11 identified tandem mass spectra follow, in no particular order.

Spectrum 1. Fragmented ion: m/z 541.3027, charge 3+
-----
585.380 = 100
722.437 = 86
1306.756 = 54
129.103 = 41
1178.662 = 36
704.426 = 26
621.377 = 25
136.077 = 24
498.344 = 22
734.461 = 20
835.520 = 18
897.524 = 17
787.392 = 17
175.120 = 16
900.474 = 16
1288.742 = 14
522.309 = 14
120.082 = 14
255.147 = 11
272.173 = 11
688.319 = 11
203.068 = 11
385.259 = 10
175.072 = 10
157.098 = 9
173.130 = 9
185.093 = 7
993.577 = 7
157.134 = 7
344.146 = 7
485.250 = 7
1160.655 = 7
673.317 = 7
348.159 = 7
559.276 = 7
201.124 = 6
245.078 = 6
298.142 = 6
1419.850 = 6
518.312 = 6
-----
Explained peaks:
173.130,internal SL-CO
175.072,a2
175.120,y1
201.124,internal SL
203.068,b2
245.078,internal DE
255.147,y2-NH3
272.173,y2
298.142,b3-H2O
344.146,internal DEV
385.259,y3
498.344,y4
559.276,b5
585.380,y5
688.319,b6
704.426,y6-H2O
722.437,y6
787.392,b7
835.520,y7
900.474,b8
1160.655,y10-H2O
1178.662,y10
1288.742,y11-H2O
1306.756,y11
1419.850,y12
First choice: DSLKDEVLHSLLPR
P(correct): 99%
Could also be: n/a

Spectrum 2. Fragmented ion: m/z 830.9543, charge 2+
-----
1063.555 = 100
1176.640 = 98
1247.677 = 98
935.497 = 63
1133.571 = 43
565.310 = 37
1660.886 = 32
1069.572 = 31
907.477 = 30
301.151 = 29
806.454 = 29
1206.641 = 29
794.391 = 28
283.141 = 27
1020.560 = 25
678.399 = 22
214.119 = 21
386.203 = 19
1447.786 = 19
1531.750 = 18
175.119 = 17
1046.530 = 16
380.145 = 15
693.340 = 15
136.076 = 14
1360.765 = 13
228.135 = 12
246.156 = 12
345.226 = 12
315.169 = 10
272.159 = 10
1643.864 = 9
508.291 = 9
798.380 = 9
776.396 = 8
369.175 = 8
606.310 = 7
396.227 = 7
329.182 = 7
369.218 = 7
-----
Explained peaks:
136.076,immonium Y
175.119,y1
214.119,b2
246.156,y2
272.159,internal SLA
283.141,b3-H2O
301.151,b3
315.169,internal NSL
345.226,y3
386.203,internal NSLA
396.227,b4-H2O
508.291,y4
565.310,y5
678.399,y6
806.454,y7
935.497,y8
1046.530,y9-NH3
1063.555,y9
1176.640,y10
1247.677,y11
1360.765,y12
1447.786,y13
First choice: VNSLALQEQLGYVAR
P(correct): 99%
Could also be: n/a

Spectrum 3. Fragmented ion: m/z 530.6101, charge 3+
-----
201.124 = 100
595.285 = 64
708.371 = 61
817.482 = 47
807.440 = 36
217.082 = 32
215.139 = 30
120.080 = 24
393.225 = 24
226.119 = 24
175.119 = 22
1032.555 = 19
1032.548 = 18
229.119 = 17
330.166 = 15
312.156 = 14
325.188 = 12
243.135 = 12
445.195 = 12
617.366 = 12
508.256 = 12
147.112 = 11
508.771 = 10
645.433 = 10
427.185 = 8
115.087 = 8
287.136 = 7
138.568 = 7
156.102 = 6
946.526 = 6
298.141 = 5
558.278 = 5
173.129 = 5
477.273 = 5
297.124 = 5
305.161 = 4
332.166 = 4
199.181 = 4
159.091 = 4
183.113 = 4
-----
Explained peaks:
120.080,immonium F
175.119,y1
201.124,a2
215.139,internal EL-CO
217.082,internal SE
226.119,internal PQ
229.119,b2
243.135,internal EL
305.161,y2-NH3
312.156,internal ISE-H2O
325.188,internal PQV
330.166,internal ISE
393.225,y3
427.185,b4-H2O
445.195,b4
508.256,y4
558.278,b5
595.285,y5
708.371,y6
807.440,y7
1032.548,y9
First choice: DISELPQVISDAFR
P(correct): 99%
Could also be: n/a

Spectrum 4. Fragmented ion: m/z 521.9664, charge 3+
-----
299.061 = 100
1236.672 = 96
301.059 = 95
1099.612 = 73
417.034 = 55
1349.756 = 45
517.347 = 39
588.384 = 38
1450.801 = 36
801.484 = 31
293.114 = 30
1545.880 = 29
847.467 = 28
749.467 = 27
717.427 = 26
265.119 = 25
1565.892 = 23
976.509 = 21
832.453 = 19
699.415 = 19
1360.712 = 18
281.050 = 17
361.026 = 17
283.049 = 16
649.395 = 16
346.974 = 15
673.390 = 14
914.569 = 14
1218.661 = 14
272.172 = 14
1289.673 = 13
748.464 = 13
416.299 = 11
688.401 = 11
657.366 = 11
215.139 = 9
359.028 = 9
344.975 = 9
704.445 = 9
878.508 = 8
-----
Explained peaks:
215.139,b2
416.299,y3
517.347,y4
588.384,y5
699.415,y6-H2O
717.427,y6
832.453,y7
847.467,b8
976.509,b9
1099.612,y10
1218.661,y11-H2O
1236.672,y11
1349.756,y12
1450.801,y13
First choice: LTLHGPLDEATLKR
P(correct): 99%
Could also be: n/a

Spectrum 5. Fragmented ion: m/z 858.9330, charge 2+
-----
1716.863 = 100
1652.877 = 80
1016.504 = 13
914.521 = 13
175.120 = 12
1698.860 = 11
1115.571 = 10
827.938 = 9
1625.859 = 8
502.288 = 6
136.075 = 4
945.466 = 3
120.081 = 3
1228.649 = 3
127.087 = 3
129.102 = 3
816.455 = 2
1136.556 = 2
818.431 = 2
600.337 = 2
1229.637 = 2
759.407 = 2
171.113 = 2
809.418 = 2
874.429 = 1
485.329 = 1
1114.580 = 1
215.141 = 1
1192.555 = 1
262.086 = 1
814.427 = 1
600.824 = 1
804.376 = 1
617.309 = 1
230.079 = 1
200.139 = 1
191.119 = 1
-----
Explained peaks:
129.102,a2
175.120,y1
200.139,a3
759.407,y6
874.429,y7
945.466,y8
1016.504,y9
1115.571,y10
1228.649,y11
1716.863,prec
First choice: VGAC(+57.02)TLVAADEQIVDR
P(correct): 90%
Could also be: n/a

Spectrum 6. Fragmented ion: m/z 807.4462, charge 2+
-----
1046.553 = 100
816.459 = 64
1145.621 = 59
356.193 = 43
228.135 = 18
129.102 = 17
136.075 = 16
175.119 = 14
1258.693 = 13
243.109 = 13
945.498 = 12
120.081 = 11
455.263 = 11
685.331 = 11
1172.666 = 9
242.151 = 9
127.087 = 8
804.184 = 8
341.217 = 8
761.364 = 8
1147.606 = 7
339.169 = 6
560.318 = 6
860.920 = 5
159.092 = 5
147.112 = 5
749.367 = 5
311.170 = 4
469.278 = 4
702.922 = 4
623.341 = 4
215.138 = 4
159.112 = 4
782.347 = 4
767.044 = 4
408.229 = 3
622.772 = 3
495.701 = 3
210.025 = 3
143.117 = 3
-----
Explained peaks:
175.119,y1
215.138,internal TL
228.135,b2
242.151,internal QL
243.109,internal NQ
339.169,b3-NH3
341.217,internal QLV
356.193,b3
455.263,internal NQLV
469.278,b4
816.459,y7
945.498,y8
1046.553,y9
1145.621,y10
1258.693,y11
First choice: INQLVTEPTLQTTR
P(correct): 99%
Could also be: n/a

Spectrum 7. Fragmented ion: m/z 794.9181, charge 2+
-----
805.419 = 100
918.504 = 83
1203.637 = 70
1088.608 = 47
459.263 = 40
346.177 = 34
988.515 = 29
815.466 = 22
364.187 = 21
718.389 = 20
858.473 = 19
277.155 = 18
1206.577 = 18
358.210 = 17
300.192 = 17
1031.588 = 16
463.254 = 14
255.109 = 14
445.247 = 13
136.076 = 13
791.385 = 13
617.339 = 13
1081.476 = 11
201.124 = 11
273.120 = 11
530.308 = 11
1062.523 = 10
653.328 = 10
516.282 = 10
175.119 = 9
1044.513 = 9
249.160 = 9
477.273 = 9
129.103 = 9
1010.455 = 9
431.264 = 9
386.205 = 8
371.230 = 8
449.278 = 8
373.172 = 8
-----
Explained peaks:
175.119,y1
201.124,internal IS
255.109,b4-H2O
273.120,b4
358.210,a5
371.230,internal GLIS
373.172,internal SGID
386.205,b5
530.308,y5
617.339,y6
653.328,b8-H2O
718.389,y7
805.419,y8
918.504,y9
1031.588,y10
1088.608,y11
1203.637,y12
First choice: GASGIDGLISTSAGVQR
P(correct): 99%
Could also be: n/a

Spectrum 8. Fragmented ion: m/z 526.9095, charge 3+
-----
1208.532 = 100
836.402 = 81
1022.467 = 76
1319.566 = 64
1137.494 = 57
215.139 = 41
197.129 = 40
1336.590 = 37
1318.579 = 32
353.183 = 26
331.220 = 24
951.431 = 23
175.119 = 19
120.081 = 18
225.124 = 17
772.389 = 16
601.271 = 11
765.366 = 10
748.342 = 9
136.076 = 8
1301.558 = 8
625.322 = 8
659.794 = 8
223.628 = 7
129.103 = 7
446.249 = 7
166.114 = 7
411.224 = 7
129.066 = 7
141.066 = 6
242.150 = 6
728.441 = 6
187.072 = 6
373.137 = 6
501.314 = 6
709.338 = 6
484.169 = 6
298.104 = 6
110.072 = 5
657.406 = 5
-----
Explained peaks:
120.081,immonium F
166.114,y2²⁺
175.119,y1
187.072,internal AD
215.139,a2
223.628,y3²⁺
225.124,b2-H2O
242.150,internal LQ
331.220,y2
353.183,b3-H2O
373.137,internal ADAD
446.249,y3
601.271,y5-NH3
659.794,y12-H2O²⁺
748.342,y6-NH3
765.366,y6
836.402,y7
951.431,y8
1022.467,y9
1137.494,y10
1208.532,y11
1318.579,y12-H2O
1319.566,y12-NH3
1336.590,y12
First choice: ELQADADAFGDDRR
P(correct): 99%
Could also be: n/a

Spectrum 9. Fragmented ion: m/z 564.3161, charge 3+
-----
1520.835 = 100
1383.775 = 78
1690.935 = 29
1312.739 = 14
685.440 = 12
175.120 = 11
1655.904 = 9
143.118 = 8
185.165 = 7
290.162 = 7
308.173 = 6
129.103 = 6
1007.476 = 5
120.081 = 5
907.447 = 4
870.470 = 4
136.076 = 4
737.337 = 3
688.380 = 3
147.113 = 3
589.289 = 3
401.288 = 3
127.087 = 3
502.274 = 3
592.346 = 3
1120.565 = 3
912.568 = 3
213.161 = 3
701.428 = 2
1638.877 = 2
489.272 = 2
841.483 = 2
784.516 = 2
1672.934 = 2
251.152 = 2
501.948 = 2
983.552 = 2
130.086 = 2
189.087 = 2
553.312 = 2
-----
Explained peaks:
143.118,a2
175.120,y1
251.152,internal LH
290.162,b3-H2O
308.173,b3
401.288,y3
589.289,b11²⁺
592.346,y10²⁺
685.440,y6
784.516,y7
907.447,b8
912.568,y8
1312.739,y11
1383.775,y12
1520.835,y13
1690.935,prec
First choice: GLHAERDQVGNILIR
P(correct): 99%
Could also be: n/a

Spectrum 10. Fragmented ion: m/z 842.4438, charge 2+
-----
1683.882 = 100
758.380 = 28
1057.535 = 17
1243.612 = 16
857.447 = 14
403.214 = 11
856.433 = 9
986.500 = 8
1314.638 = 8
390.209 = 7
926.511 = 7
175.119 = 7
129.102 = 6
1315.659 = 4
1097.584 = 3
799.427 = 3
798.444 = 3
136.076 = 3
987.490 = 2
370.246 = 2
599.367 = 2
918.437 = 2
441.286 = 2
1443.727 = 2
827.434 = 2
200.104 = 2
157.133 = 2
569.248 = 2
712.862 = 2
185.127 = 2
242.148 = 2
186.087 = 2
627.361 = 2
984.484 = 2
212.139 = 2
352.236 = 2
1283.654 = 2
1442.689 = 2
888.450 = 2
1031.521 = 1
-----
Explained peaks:
175.119,y1
200.104,internal QA
242.148,internal LQ
352.236,b3-H2O
370.246,b3
390.209,y3
441.286,b4
599.367,a5
627.361,b5
712.862,y13-H2O²⁺
758.380,y7
827.434,b7
857.447,y8
926.511,b8
986.500,y9
1057.535,y10
1243.612,y11
1314.638,y12
1442.689,y13
1683.882,prec
First choice: KLQAWAEVPGVDQSR
P(correct): 99%
Could also be: n/a

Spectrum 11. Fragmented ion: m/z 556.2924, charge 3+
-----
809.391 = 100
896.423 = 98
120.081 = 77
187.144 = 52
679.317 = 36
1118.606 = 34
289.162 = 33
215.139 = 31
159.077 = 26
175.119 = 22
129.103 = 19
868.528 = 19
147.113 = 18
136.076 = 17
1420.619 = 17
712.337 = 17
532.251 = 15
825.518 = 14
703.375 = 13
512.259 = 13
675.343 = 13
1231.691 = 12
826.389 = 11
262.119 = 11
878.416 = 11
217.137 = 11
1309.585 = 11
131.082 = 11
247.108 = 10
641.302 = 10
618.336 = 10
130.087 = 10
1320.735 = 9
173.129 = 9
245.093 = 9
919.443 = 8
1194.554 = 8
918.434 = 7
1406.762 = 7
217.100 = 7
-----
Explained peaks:
120.081,immonium F
129.103,y1-H2O
130.087,y1-NH3
147.113,y1
245.093,b2-NH3
262.119,b2
703.375,y13²⁺
1118.606,y10
1231.691,y11
First choice: FNSSLSEDGQKLTLK
P(correct): 90%
Could also be: n/a

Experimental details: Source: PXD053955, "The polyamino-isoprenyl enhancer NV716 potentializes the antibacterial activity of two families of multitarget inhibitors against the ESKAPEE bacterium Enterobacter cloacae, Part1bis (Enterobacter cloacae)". Sample organism: Enterobacter cloacae. enzyme=trypsin. What were the spectra measured on? Q Exactive Plus. Where isotope peaks gave a fragment's charge, it was converted to its singly charged m/z.